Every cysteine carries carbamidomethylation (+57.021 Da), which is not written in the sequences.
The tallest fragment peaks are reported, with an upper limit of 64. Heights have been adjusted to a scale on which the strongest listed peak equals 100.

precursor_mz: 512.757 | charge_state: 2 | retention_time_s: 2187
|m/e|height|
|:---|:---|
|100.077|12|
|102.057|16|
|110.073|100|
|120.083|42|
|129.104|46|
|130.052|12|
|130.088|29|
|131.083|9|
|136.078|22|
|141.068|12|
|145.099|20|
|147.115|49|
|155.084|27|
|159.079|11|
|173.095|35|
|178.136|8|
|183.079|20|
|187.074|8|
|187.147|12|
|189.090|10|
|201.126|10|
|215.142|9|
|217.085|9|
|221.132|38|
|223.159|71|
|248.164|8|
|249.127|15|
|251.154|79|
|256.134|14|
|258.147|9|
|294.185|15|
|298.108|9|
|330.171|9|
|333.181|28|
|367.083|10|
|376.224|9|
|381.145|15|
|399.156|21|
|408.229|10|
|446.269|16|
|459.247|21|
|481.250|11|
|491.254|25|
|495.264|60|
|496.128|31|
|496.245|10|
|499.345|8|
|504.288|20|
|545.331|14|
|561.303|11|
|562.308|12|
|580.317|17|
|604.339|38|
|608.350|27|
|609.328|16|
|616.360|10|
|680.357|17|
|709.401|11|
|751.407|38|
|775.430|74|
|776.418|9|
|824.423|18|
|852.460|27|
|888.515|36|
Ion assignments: 495.26 y4, 147.12 y1, 129.10 y1-H2O, 120.08 Imm-F, 173.10 a2, 130.09 y1-NH3, 608.35 y5, 399.16 b4-H2O, 183.08 b2-H2O, 824.42 y7, 102.06 a1, 294.19 y2, 709.40 y6, 408.23 y3, 330.17 int DTL, 298.11 b3-H2O
Best candidate: EADTLSNFK (confidence 99%)
Theoretical neutral mass: 1023.4873 Da
Explained intensity: 28%
Backbone bonds with an ion: 7 of 8
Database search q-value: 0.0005
Order taken from the database: E1-A2
Likely interfering peptide: HLTEVLGEK, charge 2, m/z 513.29; its peaks: 251.15 b2, 333.18 y3, 446.27 y4, 481.25 b4, 580.32 b5, 775.43 y7, 888.52 y8

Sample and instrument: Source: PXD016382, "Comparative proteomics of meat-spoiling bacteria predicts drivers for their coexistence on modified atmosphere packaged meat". Experimental condition: material: bacterial cells; medium: meat simulation medium; time: exponential growth phase. Digestion protease: trypsin. Instrument and fragmentation method: Q Exactive HF-X, HCD.